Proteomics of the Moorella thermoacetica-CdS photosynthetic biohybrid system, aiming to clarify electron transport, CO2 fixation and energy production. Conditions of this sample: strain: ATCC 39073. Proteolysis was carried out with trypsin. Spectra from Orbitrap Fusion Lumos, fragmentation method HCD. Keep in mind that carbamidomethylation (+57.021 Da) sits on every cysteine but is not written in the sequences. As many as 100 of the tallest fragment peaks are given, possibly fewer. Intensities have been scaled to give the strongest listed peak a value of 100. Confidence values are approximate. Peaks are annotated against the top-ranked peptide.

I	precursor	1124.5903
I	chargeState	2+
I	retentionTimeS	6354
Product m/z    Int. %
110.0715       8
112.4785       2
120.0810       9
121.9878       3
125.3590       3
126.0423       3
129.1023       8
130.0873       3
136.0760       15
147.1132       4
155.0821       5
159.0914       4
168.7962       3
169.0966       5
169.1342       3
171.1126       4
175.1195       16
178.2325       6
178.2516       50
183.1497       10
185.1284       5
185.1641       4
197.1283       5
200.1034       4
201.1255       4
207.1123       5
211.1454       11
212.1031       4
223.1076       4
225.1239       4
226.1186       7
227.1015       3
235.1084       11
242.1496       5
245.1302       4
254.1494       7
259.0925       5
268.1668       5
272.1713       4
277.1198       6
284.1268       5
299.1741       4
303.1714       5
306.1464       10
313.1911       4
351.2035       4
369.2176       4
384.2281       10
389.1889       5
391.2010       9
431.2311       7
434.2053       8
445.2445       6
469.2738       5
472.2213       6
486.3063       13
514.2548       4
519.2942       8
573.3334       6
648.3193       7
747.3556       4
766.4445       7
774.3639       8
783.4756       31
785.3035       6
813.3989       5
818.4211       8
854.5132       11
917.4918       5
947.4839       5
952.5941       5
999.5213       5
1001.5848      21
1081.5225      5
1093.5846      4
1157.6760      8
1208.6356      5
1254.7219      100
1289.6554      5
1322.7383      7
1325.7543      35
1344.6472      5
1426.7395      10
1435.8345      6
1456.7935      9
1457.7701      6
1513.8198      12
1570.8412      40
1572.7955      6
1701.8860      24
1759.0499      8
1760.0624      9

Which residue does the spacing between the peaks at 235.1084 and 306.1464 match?
The distance between the peaks is 71.0380, which fits the residue mass of alanine (A), 71.0371.

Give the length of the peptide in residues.
Length: 23 residues.

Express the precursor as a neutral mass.
The neutral mass is 2247.166 Da, from (m/z − 1.00728) × 2.

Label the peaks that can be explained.
* 175.1195 = y1 +R
* 486.3063 = y4 +PLT
* 573.3334 = y5 +S
* 783.4756 = y7 +PL
* 854.5132 = y8 +A
* 1001.5848 = y9 +F
* 1157.6760 = y11 +GV
* 1254.7219 = y12 +P
* 1325.7543 = y13 +A
* 1456.7935 = y14 +M
* 1513.8198 = y15 +G
* 1570.8412 = y16 +G
* 1701.8860 = y17 +M
* 235.1084 = b2 +AY
* 306.1464 = b3 +A
* 434.2053 = b5 +AG
* 469.2738 = y4-NH3
* 766.4445 = y7-NH3
* 774.3639 = b9-H2O
* 207.1123 = a2
* 155.0821 = int PG
* 169.0966 = int AP
* 171.1126 = int GL
* 183.1497 = int PL-CO
* 200.1034 = int AAG
* 201.1255 = int LS
* 211.1454 = int PL
* 226.1186 = int APG
* 242.1496 = int AGL
* 245.1302 = int LM
* 254.1494 = int PGV
* 120.0810 = imm(F)
* 136.0760 = imm(Y)

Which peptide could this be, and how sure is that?
1. AYAAGLMGGMAPGVFAPLSPLTR, 0.99

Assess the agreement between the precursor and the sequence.
theoretical_mz=1124.5845; error=+5.2 ppm.

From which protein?
Peptidase S8 and S53, subtilisin, kexin, sedolisin (Moth_2364, Q2RFZ3), residues 1201 to 1223 (other genes whose proteins hold it: 1).

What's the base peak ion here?
The peak at m/z 1254.7219 is assigned to y12, which represents the last 12 residues (PGVFAPLSPLTR), charge 1+.